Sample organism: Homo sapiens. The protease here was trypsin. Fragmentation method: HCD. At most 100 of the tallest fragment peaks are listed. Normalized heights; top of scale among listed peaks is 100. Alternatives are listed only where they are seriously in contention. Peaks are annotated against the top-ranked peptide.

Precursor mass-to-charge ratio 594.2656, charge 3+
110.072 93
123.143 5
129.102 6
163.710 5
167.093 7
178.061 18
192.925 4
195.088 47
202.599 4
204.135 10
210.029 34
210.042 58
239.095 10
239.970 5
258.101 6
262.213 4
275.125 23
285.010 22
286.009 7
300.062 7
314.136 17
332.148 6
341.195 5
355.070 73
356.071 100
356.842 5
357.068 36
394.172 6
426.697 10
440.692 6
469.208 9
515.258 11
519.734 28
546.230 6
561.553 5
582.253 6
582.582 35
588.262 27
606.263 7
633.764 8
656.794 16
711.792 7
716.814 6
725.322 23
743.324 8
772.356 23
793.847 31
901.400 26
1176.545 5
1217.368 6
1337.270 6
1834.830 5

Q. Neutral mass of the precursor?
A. The m/z less the proton mass (1.00728), all multiplied by 3, is 1779.775 Da.

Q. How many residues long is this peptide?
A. Peptide length = 16 residues.

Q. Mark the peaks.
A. 204.135 y(2); 341.195 y(3); 515.258 y(5); 772.356 y(8); 901.400 y(9); 519.734 y(10)^2; 588.262 y(11)^2; 656.794 y(12)^2; 725.322 y(13)^2; 793.847 y(14)^2; 195.088 b(2); 332.148 b(3); 469.208 b(4); 606.263 b(5); 743.324 b(6); 440.692 b(7)^2; 633.764 b(11)^2; 129.102 y(1)-H2O; 716.814 y(13)-NH3^2; 314.136 b(3)-H2O; 711.792 b(13)-H2O^2; 167.093 a(2); 275.125 int. HH; 110.072 imm. H

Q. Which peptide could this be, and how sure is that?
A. GHHHHHHEAADSSHGK
Chance of being right: 0.99
Lower-ranked matches: nothing close

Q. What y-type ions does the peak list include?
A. y2, y3, y5, y8, y9, y10, y11, y12, y13 and y14.